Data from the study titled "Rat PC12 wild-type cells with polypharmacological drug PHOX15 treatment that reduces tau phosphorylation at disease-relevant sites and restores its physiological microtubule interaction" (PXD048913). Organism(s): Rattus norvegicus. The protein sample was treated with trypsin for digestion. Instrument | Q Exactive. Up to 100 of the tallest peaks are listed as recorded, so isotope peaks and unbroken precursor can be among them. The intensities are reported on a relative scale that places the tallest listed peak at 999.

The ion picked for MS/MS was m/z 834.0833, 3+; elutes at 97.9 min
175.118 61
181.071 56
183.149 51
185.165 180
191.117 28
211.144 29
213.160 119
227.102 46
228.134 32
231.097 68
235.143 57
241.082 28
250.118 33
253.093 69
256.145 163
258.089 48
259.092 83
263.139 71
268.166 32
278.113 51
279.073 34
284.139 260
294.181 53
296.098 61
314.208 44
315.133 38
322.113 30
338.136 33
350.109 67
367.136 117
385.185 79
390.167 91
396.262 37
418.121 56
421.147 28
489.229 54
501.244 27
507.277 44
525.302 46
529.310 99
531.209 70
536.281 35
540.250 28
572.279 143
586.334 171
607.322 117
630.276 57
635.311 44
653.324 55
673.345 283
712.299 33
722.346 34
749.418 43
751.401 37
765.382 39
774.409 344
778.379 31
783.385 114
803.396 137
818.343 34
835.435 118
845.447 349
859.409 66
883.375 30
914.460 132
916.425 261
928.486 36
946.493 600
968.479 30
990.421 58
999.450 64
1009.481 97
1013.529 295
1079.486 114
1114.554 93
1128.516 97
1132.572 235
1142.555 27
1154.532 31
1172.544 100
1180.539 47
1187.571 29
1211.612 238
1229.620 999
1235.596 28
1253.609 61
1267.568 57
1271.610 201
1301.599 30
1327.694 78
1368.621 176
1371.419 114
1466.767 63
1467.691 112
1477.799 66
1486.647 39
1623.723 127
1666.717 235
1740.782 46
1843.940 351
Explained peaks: [(175.118, "y1"), (529.310, "y5"), (586.334, "y6"), (774.409, "y8"), (845.447, "y9"), (946.493, "y10"), (1132.572, "y11"), (1229.620, "y12"), (259.092, "b2"), (783.385, "b7"), (1009.481, "b9"), (1172.544, "b10"), (1271.610, "b11"), (928.486, "y10-18"), (1114.554, "y11-18"), (1211.612, "y12-18"), (241.082, "b2-18"), (338.136, "b3-18"), (765.382, "b7-18"), (1154.532, "b10-18"), (1253.609, "b11-18"), (231.097, "a2"), (183.149, "internal-PL-28"), (211.144, "internal-PL"), (227.102, "internal-EP"), (235.143, "internal-YV-28"), (256.145, "internal-PW-28"), (263.139, "internal-YV"), (268.166, "internal-PLG"), (284.139, "internal-PW"), (385.185, "internal-PWT"), (390.167, "internal-PEY"), (396.262, "internal-PLGK"), (525.302, "internal-PLGKE")]
Top candidate: EEPLGKEPEYVPWTATSGPSGIR
Assignment confidence: 99%
Mods: none; Formula: C112H170N28O37; Mass error: -0.0 ppm; Bond coverage: 12 of 22; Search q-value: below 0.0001; Precursor neutral mass: 2499.228 Da